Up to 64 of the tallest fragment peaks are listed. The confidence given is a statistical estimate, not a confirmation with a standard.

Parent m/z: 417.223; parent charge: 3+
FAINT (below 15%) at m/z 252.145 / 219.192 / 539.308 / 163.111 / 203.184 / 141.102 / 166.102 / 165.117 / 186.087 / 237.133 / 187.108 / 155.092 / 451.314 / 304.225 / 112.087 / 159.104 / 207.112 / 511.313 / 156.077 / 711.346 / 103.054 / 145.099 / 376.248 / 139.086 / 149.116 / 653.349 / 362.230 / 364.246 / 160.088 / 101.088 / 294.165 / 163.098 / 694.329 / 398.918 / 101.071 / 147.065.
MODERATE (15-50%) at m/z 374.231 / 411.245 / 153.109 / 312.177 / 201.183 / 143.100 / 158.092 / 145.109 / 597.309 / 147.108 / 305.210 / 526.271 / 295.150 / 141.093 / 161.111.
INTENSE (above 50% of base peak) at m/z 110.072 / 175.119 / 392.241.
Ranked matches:
1. [+304.2054]-SFNADVHR, probability 99%
Modified residues: an iTRAQ 8-plex tag on the N-terminus
Calculated monoisotopic mass: 1248.6518 Da
Intensity explained: 55%
Bonds covered: 7 of 7
Source protein: Large ribosomal subunit protein uL18 (RpL5, Q9W5R8)
Protein positions: 189-196
Organism: Drosophila melanogaster
What each peak is: 110.072 imm H, 175.119 y1, 392.241 b1, 411.245 y3, 312.177 y2, 158.092 y1-17, 597.309 y5, 305.210 intact tag, 526.271 y4, 295.150 y2-17, 539.308 b2, 186.087 NA internal, 237.133 VH internal, 112.087 imm R-17, 511.313 a2, 711.346 y6, 653.349 b3, 364.246 a1, 294.165 y2-18, 694.329 y6-17

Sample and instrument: This sample is of Drosophila melanogaster origin. Sample details: material: male reproductive system (testis, accessory gland, ejaculatory duct, ejaculatory bulb); extract: TiO2 phosphopeptide enrichment; mixed conditions: Wolbachia wMel-infected and uninfected males, 3 replicates each. The peptides come from proteins digested with trypsin. These are HCD spectra acquired on Q Exactive HF.